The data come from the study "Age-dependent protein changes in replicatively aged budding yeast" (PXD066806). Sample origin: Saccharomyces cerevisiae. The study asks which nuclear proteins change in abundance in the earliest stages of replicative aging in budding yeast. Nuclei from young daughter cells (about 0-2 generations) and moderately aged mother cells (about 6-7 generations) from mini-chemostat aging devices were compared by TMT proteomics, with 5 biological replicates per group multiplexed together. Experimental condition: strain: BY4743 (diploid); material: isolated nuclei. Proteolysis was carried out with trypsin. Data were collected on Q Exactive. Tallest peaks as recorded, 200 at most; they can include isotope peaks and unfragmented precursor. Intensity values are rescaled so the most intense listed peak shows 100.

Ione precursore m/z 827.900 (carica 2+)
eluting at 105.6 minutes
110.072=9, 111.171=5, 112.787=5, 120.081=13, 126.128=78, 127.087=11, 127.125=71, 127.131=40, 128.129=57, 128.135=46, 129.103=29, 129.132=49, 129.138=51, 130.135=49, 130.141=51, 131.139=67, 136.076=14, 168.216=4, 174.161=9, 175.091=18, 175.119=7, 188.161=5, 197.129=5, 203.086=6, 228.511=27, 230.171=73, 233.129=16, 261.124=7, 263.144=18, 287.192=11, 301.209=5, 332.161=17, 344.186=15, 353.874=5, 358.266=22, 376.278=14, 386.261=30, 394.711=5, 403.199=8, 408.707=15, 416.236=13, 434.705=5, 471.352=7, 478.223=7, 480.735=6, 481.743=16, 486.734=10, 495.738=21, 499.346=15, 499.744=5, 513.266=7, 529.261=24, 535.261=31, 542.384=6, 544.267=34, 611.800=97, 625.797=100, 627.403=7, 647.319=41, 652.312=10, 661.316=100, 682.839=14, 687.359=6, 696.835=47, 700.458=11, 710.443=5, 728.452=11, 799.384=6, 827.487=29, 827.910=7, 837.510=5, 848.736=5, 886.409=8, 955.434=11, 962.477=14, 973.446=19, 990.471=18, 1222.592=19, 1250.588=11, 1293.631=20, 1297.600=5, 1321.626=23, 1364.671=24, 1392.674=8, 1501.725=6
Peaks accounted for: 263.144 y2 +ML, 301.209 b1 +(+229.16)-A, 416.236 b2 +D, 687.359 b4 +RD, 990.471 b7 +ESS, 495.738 b7^2, 544.267 b8^2 +P, 1250.588 b9 +Y, 625.797 b9^2, 1321.626 b10 +A, 661.316 b10^2, 1392.674 b11 +A, 696.835 b11^2, 799.384 b5-17, 886.409 b6-17, 973.446 b7-17, 486.734 b7-18^2, 535.261 b8-18^2, 652.312 b10-18^2, 962.477 a7, 1222.592 a9, 1293.631 a10, 1364.671 a11, 175.091 int(AM-28), 203.086 int(AM), 233.129 int(PY-28), 261.124 int(PY), 332.161 int(PYA), 403.199 int(PYAA), 136.076 Imm-Y, 230.171 whole tag, 126.128 reporter ion, 127.125 reporter ion, 127.131 reporter ion, 128.129 reporter ion, 128.135 reporter ion, 129.132 reporter ion, 129.138 reporter ion, 130.135 reporter ion, 130.141 reporter ion, 131.139 reporter ion
Possible identities:
1. (+229.16)-ADRDESSPYAAML | 0.99
Calculated monoisotopic mass: 1653.7871 Da
Cleavages seen: 8 of 12
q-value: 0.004
Observed mass: 1653.785 Da
Cleavage: one end was not made by the enzyme